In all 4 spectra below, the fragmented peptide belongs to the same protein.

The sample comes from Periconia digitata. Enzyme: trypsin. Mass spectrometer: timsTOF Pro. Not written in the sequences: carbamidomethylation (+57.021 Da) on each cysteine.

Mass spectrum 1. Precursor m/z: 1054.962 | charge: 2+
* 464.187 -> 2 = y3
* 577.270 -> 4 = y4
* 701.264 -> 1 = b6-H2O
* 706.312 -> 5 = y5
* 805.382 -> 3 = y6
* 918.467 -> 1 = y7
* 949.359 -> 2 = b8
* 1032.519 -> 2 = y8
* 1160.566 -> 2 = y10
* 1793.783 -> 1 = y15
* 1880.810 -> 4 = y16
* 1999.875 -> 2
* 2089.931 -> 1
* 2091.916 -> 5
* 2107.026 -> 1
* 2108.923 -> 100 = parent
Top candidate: EVSGWCTEGANIVEICER
Chance of being right: 99%
Runners-up: none close

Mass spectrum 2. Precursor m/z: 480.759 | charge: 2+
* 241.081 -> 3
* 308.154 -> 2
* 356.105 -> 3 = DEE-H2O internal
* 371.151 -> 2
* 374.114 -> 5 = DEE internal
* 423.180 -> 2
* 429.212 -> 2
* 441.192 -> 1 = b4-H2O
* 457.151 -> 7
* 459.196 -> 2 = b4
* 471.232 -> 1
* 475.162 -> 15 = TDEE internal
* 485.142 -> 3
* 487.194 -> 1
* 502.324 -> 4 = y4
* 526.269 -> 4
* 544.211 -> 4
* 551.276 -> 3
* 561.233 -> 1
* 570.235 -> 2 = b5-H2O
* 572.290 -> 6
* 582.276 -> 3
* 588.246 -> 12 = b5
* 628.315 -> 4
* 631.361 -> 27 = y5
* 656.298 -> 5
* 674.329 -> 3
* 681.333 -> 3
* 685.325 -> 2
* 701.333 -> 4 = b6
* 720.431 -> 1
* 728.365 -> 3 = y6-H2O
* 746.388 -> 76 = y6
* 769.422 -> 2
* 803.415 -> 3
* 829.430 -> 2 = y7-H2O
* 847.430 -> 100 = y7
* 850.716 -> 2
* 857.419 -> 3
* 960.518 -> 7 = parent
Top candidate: ITDEEILK
Chance of being right: 99%
Runners-up: none close

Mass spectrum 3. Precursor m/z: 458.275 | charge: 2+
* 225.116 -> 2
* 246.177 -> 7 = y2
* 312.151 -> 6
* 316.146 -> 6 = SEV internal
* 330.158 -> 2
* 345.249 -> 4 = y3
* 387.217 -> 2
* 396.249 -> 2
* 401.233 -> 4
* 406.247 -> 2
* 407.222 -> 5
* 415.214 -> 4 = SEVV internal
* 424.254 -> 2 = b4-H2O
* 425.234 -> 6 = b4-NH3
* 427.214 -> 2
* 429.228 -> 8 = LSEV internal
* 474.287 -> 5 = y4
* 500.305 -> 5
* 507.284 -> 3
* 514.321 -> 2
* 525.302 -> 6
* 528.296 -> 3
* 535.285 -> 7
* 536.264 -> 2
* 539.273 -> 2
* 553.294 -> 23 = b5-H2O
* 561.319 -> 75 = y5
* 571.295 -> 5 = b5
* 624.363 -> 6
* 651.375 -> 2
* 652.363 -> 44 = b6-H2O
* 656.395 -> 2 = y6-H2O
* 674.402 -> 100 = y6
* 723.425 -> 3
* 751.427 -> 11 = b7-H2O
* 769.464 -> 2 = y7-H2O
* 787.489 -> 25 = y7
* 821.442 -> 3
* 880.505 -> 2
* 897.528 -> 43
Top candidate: QLLSEVVK
Chance of being right: 99%
Runners-up: none close

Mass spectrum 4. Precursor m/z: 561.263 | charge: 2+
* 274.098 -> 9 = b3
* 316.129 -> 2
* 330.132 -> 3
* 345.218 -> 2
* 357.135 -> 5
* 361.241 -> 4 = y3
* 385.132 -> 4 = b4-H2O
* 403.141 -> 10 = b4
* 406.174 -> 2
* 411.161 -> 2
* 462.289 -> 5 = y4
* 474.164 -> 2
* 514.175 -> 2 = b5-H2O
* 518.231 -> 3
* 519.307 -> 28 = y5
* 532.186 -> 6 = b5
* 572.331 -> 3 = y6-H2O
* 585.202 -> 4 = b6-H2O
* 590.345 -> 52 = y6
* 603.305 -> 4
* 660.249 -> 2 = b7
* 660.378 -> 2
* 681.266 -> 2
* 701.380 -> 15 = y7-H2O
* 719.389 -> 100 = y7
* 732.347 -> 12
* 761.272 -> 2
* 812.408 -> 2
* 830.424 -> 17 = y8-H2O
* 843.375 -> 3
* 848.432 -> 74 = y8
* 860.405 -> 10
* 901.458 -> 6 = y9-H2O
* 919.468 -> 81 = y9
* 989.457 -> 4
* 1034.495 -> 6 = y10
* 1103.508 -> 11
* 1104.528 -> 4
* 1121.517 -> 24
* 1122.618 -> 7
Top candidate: SDAEEAGTTLK
Chance of being right: 99%
Runners-up: none close

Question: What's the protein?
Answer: Peptidase M24 domain-containing protein (PDIGIT_LOCUS8047, A0A9W4XVT3).

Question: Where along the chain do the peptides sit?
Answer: EVSGWCTEGANIVEICER (105-122), SDAEEAGTTLK (164-174), QLLSEVVK (353-360), ITDEEILK (439-446).

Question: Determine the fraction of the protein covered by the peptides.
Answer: Covered residues: 45/486 (9%).